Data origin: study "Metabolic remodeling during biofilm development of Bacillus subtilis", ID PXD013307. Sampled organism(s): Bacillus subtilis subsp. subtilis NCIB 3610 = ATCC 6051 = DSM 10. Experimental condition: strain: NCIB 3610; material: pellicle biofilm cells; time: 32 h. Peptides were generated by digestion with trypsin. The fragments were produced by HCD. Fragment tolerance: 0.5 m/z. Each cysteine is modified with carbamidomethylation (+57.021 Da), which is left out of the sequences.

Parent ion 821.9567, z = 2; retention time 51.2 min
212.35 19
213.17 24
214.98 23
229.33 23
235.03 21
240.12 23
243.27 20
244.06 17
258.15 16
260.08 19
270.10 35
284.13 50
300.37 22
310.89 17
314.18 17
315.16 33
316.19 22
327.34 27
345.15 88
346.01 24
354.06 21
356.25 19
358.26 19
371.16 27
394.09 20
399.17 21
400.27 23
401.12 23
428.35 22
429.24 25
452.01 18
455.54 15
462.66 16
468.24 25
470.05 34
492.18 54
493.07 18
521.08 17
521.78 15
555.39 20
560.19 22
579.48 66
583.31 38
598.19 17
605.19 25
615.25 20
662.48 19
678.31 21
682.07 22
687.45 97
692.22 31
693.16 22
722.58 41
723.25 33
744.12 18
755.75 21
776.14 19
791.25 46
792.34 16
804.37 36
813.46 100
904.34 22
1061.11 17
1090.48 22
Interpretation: VVAPADGEIVSIFPTK (confidence 99%)
Mods: none
Matched intensity: 28%
Backbone bonds with an ion: 9 of 15
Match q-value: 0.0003
Protein: PTS system glucosamine-specific EIICBA component (gamP, P39816)
Location: 536-551
Taxon: Bacillus subtilis
Measured neutral mass: 1641.899 Da
Stretches of unproven order: P4-D6, G7-E8, P14-K16
Explained peaks: 345.15 y3; 492.18 y4; 605.19 y5; 692.22 y6; 791.25 y7; 904.34 y8; 1090.48 y10; 687.45 y13(2+); 722.58 y14(2+); 270.10 b3; 493.07 y4 13C; 792.34 y7 13C